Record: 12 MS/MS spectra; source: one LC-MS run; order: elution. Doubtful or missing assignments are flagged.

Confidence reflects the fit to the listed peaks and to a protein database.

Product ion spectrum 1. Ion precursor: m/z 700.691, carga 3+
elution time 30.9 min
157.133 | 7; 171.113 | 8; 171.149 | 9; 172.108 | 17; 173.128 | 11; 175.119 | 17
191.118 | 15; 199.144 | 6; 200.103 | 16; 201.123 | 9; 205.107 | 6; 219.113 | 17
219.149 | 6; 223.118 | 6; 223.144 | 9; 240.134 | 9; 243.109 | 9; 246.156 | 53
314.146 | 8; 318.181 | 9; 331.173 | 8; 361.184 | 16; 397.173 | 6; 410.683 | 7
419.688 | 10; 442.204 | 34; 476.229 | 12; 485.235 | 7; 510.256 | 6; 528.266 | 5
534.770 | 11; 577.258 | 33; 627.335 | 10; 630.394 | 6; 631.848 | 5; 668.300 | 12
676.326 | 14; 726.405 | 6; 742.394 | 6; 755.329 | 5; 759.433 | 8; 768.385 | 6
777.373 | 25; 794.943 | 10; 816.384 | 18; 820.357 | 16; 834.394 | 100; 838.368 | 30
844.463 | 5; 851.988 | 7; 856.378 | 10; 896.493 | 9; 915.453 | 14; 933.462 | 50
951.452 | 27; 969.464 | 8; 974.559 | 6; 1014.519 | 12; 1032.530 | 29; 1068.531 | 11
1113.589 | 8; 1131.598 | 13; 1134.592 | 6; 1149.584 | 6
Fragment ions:
171.149 internal-VV-CO
172.108 a2
173.128 internal-TV-CO
175.119 y1
199.144 internal-VV
200.103 b2
201.123 internal-TV
243.109 internal-NQ
246.156 y2
314.146 b3
361.184 y3
442.204 b4
528.266 internal-PESTI
577.258 y5
627.335 internal-PESTIV
668.300 b6
676.326 y6
755.329 b7
777.373 y7
816.384 y8-H2O
834.394 y8
838.368 b8-H2O
856.378 b8
915.453 y9-H2O
933.462 y9
951.452 b9-H2O
969.464 b9
1014.519 y10-H2O
1032.530 y10
1068.531 b10
1113.589 y11-H2O
1131.598 y11
1149.584 b11-H2O
Interpretation: [+57.0215]-AANQPESTIVVVGTVTDDAR [60%]

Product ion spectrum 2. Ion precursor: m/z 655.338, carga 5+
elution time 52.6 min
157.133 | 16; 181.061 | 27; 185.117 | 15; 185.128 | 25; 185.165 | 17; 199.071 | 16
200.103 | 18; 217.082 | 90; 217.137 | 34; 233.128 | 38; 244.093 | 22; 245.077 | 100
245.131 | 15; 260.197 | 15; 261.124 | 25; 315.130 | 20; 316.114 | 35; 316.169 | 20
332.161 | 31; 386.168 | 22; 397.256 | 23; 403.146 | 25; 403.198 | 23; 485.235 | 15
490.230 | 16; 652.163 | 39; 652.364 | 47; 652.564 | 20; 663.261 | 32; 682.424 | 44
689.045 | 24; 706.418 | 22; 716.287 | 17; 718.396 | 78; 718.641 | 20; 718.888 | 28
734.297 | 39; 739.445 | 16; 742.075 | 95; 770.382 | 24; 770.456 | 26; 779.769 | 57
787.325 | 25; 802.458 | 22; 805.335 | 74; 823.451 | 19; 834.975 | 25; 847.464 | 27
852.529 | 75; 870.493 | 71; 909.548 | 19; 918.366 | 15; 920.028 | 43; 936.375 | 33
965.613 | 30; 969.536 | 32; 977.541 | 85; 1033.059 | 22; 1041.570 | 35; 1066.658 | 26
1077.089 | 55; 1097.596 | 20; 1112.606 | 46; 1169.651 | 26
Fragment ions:
157.133 internal-LA-CO
185.128 internal-LA
200.103 internal-AQ
217.082 a2
217.137 internal-ML-CO
233.128 internal-PY-CO
244.093 internal-QD
245.077 b2
245.131 internal-ML
260.197 y2
261.124 internal-PY
315.130 internal-AQD
316.114 b3
316.169 internal-AML
332.161 internal-PYA
386.168 internal-AAQD
397.256 y3
403.146 b4
403.198 internal-PYAA
663.261 b6
682.424 y6
716.287 b7-H2O
718.396 y19^3
734.297 b7
742.075 y20^3
770.456 y13^2
779.769 y21^3
787.325 b8-H2O
805.335 b8
823.451 y22^3
834.975 y14^2
852.529 y8
870.493 y15^2
918.366 b9-H2O
920.028 y16^2
936.375 b9
965.613 y9
977.541 y17^2
1033.059 y18-NH3^2
1041.570 y18^2
1066.658 y10
1077.089 y19^2
1112.606 y20^2
Interpretation: DEASPYAAMLAAQDVAEKC[+57.0215]K[+57.0215]TLGITALHIK [45%]; alternatively DEASPYAAMLAAQDVAEK[+57.0215]C[+57.0215]KTLGITALHIK [25%]
These differ only in where the modification sits.

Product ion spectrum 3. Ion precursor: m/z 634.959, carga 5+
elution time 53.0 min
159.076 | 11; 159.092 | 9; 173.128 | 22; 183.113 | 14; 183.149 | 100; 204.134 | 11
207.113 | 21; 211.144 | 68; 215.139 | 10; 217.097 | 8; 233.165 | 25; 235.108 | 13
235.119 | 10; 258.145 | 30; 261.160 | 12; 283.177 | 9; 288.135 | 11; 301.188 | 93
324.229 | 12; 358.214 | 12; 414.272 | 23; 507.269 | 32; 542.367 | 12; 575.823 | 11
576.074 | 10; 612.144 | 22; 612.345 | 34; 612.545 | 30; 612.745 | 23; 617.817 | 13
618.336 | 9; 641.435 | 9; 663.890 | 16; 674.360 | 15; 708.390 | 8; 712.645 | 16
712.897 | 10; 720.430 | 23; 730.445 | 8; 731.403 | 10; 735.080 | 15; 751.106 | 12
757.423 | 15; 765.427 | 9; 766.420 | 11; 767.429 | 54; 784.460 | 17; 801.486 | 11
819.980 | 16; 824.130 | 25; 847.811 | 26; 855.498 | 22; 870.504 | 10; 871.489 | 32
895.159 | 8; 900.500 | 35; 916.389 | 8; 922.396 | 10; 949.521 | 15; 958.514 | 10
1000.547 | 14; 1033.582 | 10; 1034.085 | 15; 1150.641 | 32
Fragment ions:
159.076 internal-SA
183.149 a2
204.134 y2
207.113 internal-FS-CO
211.144 b2
217.097 internal-FS-H2O
233.165 internal-IF-CO
235.108 internal-FS
235.119 internal-PH
261.160 internal-IF
283.177 y3-H2O
301.188 y3
324.229 b3
358.214 internal-PIF
414.272 y4
542.367 y5
612.144 y29^5
612.345 y29^5 iso1
612.545 y29^5 iso2
612.745 y29^5 iso3
641.435 y6
663.890 y12^2
674.360 b13^2
720.430 y13^2
735.080 y20^3
757.423 b8
766.420 b15^2
767.429 y21^3
784.460 y14^2
819.980 y15^2
824.130 y23^3
847.811 y24^3
855.498 y16^2
870.504 b9
871.489 y25^3
900.500 y26^3
949.521 y27^3
1033.582 y19^2
1034.085 y19^2 iso1
1150.641 y21^2
Interpretation: IPIFSAAGLPHNEIAAQIC[+57.0215]RQAGLVKLPGK picked at isotope +1 [99%]
Theoretical neutral mass: 3168.7594 Da
Residues the ladder does not order: N12-E13, C19-L24, G29-K30

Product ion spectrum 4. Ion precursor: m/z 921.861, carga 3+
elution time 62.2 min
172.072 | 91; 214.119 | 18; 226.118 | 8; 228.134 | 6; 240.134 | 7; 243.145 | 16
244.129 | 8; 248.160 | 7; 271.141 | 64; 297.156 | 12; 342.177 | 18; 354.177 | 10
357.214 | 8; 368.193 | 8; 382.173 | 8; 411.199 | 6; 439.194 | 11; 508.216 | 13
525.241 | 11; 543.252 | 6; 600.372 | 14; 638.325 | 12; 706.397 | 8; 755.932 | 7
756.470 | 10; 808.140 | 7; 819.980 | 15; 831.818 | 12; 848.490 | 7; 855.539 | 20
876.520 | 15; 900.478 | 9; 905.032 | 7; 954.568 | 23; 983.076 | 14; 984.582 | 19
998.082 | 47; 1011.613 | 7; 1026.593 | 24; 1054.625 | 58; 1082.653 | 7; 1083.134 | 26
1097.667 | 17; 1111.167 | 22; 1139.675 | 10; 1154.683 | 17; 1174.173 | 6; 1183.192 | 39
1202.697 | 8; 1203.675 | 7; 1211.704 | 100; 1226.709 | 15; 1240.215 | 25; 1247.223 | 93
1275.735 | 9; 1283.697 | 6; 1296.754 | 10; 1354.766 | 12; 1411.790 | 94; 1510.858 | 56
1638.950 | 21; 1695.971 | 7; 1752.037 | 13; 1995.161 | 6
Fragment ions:
172.072 b2
226.118 internal-SGV-H2O
228.134 internal-GVA
243.145 a3
244.129 internal-SGV
248.160 y2
271.141 b3
342.177 b4
357.214 internal-LSGV
525.241 b7-H2O
543.252 b7
600.372 y6
638.325 b8-H2O
706.397 y13^2
755.932 y14^2
756.470 y7
819.980 y15^2
831.818 y25^3
855.539 y8
876.520 y16^2
954.568 y18^2
984.582 y9
998.082 y19^2
1054.625 y20^2
1097.667 y10
1111.167 y21^2
1154.683 y22^2
1183.192 y23^2
1202.697 y24-H2O^2
1211.704 y24^2
1226.709 y11
1247.223 y25^2
1296.754 y26^2
1354.766 y12
1411.790 y13
1510.858 y14
1638.950 y15
1752.037 y16
1995.161 y19
Interpretation: [+57.0215]-GGVAGGSILSGVLKVGQEIEVRPGVVTK [75%]

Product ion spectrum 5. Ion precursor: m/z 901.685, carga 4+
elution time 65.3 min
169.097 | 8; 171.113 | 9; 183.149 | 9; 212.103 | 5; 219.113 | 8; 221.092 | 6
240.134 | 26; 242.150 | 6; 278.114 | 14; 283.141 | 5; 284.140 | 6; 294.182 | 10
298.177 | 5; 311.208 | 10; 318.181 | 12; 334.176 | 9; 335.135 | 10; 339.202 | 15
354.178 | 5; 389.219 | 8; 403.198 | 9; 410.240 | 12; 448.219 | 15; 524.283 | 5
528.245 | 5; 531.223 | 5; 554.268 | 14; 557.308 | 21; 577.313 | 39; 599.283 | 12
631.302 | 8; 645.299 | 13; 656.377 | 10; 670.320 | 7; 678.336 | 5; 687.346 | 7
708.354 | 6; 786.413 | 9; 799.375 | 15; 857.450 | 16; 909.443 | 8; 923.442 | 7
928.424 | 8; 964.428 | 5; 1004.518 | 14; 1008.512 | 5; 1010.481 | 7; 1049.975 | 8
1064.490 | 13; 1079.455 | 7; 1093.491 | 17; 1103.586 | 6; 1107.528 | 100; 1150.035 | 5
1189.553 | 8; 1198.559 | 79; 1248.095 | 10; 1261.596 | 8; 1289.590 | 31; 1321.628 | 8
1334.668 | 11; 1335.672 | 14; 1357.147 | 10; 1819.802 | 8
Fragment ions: -
Interpretation: unassigned

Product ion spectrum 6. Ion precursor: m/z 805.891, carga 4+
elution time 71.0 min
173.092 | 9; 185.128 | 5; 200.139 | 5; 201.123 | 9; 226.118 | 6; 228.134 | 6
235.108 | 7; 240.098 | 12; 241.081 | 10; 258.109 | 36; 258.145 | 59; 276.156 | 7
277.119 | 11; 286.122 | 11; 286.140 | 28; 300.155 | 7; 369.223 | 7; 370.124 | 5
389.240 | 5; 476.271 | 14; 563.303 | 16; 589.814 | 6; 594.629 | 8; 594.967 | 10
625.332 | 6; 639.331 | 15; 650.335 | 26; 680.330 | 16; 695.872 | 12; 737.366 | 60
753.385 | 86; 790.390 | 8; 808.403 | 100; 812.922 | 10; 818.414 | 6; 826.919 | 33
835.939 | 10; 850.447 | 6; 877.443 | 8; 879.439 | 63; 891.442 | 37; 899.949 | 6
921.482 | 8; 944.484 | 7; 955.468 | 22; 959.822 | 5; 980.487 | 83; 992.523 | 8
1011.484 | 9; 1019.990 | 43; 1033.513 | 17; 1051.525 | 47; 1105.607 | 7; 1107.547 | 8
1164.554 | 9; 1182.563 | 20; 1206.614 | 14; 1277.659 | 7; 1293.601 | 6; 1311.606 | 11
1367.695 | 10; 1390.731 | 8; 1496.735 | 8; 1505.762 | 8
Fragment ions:
173.092 internal-AT
185.128 internal-AL
201.123 internal-SL
240.098 internal-EQ-H2O
258.109 internal-EQ
258.145 a2
276.156 y2
277.119 internal-FE
286.140 b2
300.155 internal-ALD
389.240 y3
476.271 y4
563.303 y5
594.629 b14^3
594.967 b14^3 iso1
639.331 b10^2
650.335 y6
680.330 b16^3
695.872 b11^2
737.366 y7
753.385 b12^2
790.390 y8-H2O
808.403 y8
826.919 b13^2
879.439 y9
891.442 b14^2
944.484 b7
955.468 b15^2
980.487 y10
1011.484 b16-NH3^2
1019.990 b16^2
1033.513 y11-H2O
1051.525 y11
1107.547 b8
1164.554 y12-H2O
1182.563 y12
1206.614 b9
1277.659 b10
1293.601 y13-H2O
1311.606 y13
1390.731 b11
1505.762 b12
Interpretation: [+57.0215]-DIKEKLC[+57.0215]YVALDFEQEMATAASSSSLEK [55%]; alternatively D[+57.0215]IKEKLC[+57.0215]YVALDFEQEMATAASSSSLEK [10%]
These differ only in where the modification sits.

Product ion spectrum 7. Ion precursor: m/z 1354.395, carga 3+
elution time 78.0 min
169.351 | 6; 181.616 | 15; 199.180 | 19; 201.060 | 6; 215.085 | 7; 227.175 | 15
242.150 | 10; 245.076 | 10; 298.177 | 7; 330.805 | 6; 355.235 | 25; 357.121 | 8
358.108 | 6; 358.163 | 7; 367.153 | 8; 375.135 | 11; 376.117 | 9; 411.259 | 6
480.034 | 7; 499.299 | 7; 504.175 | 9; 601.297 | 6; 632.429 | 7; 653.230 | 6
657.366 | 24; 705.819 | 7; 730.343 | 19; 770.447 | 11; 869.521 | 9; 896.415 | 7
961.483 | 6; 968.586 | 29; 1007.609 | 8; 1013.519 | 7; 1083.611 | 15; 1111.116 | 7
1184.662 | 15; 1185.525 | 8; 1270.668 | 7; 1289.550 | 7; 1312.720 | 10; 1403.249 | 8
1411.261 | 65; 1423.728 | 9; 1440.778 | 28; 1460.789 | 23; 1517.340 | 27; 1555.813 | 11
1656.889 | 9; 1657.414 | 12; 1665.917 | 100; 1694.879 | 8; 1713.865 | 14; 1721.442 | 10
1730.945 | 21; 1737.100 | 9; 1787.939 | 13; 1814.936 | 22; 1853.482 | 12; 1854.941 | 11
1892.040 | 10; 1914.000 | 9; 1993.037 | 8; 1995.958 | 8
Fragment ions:
199.180 a2
227.175 b2
242.150 internal-LQ
245.076 internal-DE
298.177 internal-PSI
355.235 b3
358.108 internal-MDE-H2O
375.135 internal-QMD
376.117 internal-MDE
411.259 internal-PSII
499.299 y5
504.175 internal-QMDE
601.297 b5
657.366 y7
730.343 b6
770.447 y8
869.521 y9
896.415 b8-H2O
968.586 y10
1083.611 y11
1184.662 y12
1270.668 y25^2
1312.720 y13
1411.261 y28^2
1423.728 y14-NH3
1440.778 y14
1460.789 y29^2
1517.340 y30^2
1555.813 y15
1656.889 y33-H2O^2
1657.414 y33-NH3^2
1665.917 y33^2
1713.865 y17
1721.442 y34-H2O^2
1787.939 y35^2
1814.936 y18
1853.482 y36^2
1914.000 y19
Interpretation: LLQMDEPSIIVPALRSVGNIVTGTDQQTDVVIASGGLPR picked at isotope +1 [99%]
Theoretical neutral mass: 4059.1674 Da
Residues the ladder does not order: P7-I9, P12-L14, R15-I20, G23-T24, A33-S34, G35-R39

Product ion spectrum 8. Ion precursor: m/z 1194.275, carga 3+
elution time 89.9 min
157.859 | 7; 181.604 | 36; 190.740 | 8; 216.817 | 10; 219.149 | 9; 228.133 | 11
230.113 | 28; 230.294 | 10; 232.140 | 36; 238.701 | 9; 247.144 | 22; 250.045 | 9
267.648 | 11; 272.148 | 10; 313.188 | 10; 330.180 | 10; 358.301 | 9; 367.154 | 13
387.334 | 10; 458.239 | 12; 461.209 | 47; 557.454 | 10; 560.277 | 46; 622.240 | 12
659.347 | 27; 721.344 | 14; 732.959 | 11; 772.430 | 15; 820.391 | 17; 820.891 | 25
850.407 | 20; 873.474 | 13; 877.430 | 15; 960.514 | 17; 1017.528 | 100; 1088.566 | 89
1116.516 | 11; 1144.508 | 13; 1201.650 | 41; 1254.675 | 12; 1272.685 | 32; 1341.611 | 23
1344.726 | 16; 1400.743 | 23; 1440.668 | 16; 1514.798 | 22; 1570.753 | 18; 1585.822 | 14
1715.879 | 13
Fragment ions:
219.149 a2
228.133 internal-VQ
230.113 internal-TQ
232.140 y2
247.144 b2
313.188 internal-QAI
330.180 y7^2
458.239 b4-H2O
461.209 y5
560.277 y6
659.347 y7
772.430 y8
850.407 b7
873.474 y9
960.514 y10
1017.528 y11
1088.566 y12
1201.650 y13
1254.675 y14-H2O
1272.685 y14
1341.611 b11
1400.743 y16
1440.668 b12
1514.798 y17
1585.822 y18
Interpretation: VFTQPNYTENFVQAILEANGAALAGSTLVVGGDGR picked at isotope +1 [99%]
Theoretical neutral mass: 3578.8005 Da
Residues the ladder does not order: V1-F2, T3-Y7, T8-F11, Q13-E17, G20-A21, G31-D33, G34-R35

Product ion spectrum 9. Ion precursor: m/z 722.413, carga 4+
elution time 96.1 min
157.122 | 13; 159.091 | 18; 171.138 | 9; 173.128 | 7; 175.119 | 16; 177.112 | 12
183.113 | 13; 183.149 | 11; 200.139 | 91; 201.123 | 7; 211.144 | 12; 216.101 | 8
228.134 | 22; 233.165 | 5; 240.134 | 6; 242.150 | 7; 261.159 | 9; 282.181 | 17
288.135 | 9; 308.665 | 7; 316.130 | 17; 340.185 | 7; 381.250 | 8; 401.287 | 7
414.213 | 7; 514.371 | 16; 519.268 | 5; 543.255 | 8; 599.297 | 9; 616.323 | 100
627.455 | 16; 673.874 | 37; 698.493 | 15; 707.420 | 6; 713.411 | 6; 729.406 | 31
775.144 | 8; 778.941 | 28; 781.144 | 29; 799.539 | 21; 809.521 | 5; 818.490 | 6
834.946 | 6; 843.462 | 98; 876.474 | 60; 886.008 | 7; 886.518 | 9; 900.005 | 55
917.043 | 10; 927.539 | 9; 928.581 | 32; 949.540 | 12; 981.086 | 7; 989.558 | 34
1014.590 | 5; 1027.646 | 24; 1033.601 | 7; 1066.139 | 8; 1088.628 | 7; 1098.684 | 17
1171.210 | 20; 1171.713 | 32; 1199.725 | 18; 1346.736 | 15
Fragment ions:
175.119 y1
183.149 internal-PL-CO
211.144 internal-PL
233.165 internal-LF-CO
240.134 b2-NH3
242.150 internal-QL
261.159 internal-LF
282.181 internal-LPA
308.665 y5^2
340.185 internal-PLE
519.268 y4
599.297 y5-NH3
616.323 y5
673.874 b12^2
713.411 y12-H2O^2
729.406 y6
778.941 b14^2
809.521 b7
834.946 b15-NH3^2
843.462 b15^2
876.474 y7
900.005 b16^2
949.540 b17^2
989.558 y8
1088.628 y9
1346.736 b12
Interpretation: [+57.0215]-KAQLVVIAHDVDPLELVLFLPALC[+57.0215]R [15%]; alternatively K[+57.0215]AQLVVIAHDVDPLELVLFLPALC[+57.0215]R [10%]
These differ only in where the modification sits.

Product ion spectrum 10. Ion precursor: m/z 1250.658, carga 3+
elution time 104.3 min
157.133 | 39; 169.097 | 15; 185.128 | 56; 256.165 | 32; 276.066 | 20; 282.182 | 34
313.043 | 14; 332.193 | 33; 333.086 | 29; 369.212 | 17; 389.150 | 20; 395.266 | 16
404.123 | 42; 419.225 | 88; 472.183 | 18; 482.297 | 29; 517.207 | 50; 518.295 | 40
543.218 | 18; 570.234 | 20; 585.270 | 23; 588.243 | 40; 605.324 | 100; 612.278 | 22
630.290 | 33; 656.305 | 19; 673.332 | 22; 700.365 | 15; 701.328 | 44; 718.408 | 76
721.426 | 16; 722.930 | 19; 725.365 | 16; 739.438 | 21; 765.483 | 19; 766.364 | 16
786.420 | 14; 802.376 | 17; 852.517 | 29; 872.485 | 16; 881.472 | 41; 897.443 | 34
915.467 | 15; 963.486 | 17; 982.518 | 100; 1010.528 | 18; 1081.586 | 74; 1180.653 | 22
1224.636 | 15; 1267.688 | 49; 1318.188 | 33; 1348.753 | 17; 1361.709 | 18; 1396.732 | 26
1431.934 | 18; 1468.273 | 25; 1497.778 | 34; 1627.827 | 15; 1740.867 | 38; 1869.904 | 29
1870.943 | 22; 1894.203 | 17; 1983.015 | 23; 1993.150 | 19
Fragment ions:
157.133 a2
169.097 internal-PA
185.128 b2
256.165 b3
276.066 internal-C[+57.0215]D
282.182 internal-PAL
332.193 y3
333.086 internal-GC[+57.0215]D
369.212 internal-ISPA
389.150 internal-C[+57.0215]DL
395.266 internal-PALL
404.123 internal-AGC[+57.0215]D
419.225 y4
518.295 y5
570.234 b6-H2O
588.243 b6
605.324 y6
673.332 a7
701.328 b7
718.408 y7
881.472 y8
897.443 b9-H2O
915.467 b9
982.518 y9
1010.528 b10-H2O
1081.586 y10
1180.653 y11
1224.636 y22-H2O^2
1267.688 y12
1468.273 y27^2
1497.778 y14
1740.867 y16
1869.904 y17
Interpretation: ALAGC[+57.0215]DLLTISPALLKELENETESVVTYLSVSNAK picked at isotope +1 [99%]
Theoretical neutral mass: 3747.9492 Da
Residues the ladder does not order: A1-L2, G4-D6, I10-L18, N20-E21, T22-E23, N33-K35

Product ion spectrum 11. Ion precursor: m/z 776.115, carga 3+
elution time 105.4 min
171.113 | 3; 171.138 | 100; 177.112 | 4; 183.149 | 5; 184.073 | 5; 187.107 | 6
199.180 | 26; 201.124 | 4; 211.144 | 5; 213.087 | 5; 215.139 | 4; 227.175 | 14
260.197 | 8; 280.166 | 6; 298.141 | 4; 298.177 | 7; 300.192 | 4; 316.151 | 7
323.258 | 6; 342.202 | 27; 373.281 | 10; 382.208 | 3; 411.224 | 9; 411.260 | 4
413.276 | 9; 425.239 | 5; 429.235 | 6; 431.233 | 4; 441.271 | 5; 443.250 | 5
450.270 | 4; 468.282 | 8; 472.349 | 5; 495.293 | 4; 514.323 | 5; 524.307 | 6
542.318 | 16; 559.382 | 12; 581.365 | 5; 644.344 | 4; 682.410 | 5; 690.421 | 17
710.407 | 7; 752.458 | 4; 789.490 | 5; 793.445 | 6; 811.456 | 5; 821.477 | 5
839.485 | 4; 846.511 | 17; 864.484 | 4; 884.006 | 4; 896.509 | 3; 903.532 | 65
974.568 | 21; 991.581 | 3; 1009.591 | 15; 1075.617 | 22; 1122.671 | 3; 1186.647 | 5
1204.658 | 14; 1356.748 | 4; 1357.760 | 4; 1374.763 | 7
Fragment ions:
171.113 internal-LG
183.149 internal-PL-CO
187.107 internal-SV
199.180 a2
201.124 internal-VT
211.144 internal-PL
227.175 b2
260.197 y2
280.166 internal-VTP-H2O
298.141 internal-DVT-H2O
298.177 internal-VTP
300.192 internal-SVL
316.151 internal-DVT
342.202 b3
373.281 y3
411.260 internal-VTPL
413.276 a4
429.235 internal-LDVT
431.233 internal-MSVL
441.271 b4
468.282 internal-PLSLG
472.349 y4
514.323 a5
524.307 b5-H2O
542.318 b5
559.382 y5
581.365 internal-PLSLGI
690.421 y6
752.458 b7
789.490 y7
821.477 b8-H2O
839.485 b8
846.511 y8
884.006 y18-H2O^2
903.532 y9
974.568 y10
991.581 b10-H2O
1009.591 b10
1075.617 y11
1122.671 b11
1186.647 y12-H2O
1204.658 y12
1356.748 y14-H2O
1357.760 y14-H2O iso1
1374.763 y14
Interpretation: LLDVTPLSLGIETAGGVMSVLIK [99%]
Theoretical neutral mass: 2325.3229 Da
Residues the ladder does not order: P6-L7, I22-K23

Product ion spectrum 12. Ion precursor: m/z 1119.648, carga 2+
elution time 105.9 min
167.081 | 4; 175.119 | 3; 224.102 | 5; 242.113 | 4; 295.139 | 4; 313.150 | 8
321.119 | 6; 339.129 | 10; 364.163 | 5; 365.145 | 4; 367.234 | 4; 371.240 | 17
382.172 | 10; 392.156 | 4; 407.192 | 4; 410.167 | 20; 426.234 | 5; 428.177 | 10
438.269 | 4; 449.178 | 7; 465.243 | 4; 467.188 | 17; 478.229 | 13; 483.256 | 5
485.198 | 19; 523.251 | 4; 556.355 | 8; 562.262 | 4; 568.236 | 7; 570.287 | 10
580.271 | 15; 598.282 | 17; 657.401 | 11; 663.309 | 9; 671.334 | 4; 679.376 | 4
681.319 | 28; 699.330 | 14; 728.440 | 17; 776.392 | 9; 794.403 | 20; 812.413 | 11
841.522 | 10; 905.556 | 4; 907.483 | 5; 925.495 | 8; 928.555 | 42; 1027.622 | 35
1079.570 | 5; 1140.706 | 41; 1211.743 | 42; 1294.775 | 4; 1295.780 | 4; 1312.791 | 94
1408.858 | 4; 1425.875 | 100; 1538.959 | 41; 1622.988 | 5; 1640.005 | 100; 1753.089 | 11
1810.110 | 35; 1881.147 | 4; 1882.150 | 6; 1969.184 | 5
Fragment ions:
175.119 y1
242.113 a3
313.150 internal-GPSA
339.129 b4-H2O
371.240 y3
410.167 b5-H2O
426.234 internal-PSAGI
428.177 b5
467.188 b6-H2O
485.198 b6
556.355 y5
570.287 a7
580.271 b7-H2O
598.282 b7
657.401 y6
671.334 a8
681.319 b8-H2O
699.330 b8
728.440 y7
794.403 b9-H2O
812.413 b9
841.522 y8
905.556 y18^2
907.483 b10-H2O
925.495 b10
928.555 y9
1027.622 y10
1079.570 b12-H2O
1140.706 y11
1211.743 y12
1294.775 y13-H2O
1295.780 y13-H2O iso1
1312.791 y13
1408.858 y14-NH3
1425.875 y14
1538.959 y15
1622.988 y16-NH3
1640.005 y16
1753.089 y17
1810.110 y18
1881.147 y19
1882.150 y19 iso1
Interpretation: DGPSAGITIITALVSLATGKPVR picked at isotope +1 [99%]
Theoretical neutral mass: 2236.2791 Da
Residues the ladder does not order: D1-S4, G19-K20, P21-V22

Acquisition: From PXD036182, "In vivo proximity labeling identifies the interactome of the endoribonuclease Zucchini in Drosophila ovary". The origin of the sample is Drosophila melanogaster. The sample: material: ovary; genotype: transgenic Zucchini-TurboID; treatment: bait: Zucchini-TurboID; extract: streptavidin-enriched biotinylated peptides. Enzymatic digestion was performed using trypsin. Fragmentation by HCD; spectra measured on Orbitrap Eclipse.